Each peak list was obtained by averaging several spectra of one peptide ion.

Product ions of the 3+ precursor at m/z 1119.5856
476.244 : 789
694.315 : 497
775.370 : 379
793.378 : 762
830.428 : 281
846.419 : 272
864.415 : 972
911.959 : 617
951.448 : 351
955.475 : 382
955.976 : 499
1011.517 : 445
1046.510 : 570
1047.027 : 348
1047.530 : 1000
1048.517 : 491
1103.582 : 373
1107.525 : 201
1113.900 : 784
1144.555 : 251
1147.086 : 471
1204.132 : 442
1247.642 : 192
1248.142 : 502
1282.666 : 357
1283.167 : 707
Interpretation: FATGVSMVASLSLAISYPTLAAVPHMFINGYK
Estimated confidence: very likely
Elemental formula: C156H242N36O42S2; Residues whose order the peaks leave open: F1-V5, S6-M7, I15-K32
Assignments: {"y18++": 1011.517, "y19++ +A": 1047.027, "y20++ +L": 1103.582, "y21++ +S": 1147.086, "y24++ +ASL": 1282.666, "b5": 476.244, "b7 +SM": 694.315, "b8 +V": 793.378, "b9 +A": 864.415, "b10 +S": 951.448, "b8-H2O": 775.370, "b11-H2O": 1046.510, "p-NH3+++": 1113.900, "y24++ 13C": 1283.167}

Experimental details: The sample is from Zea mays. Fragmentation technique: CID.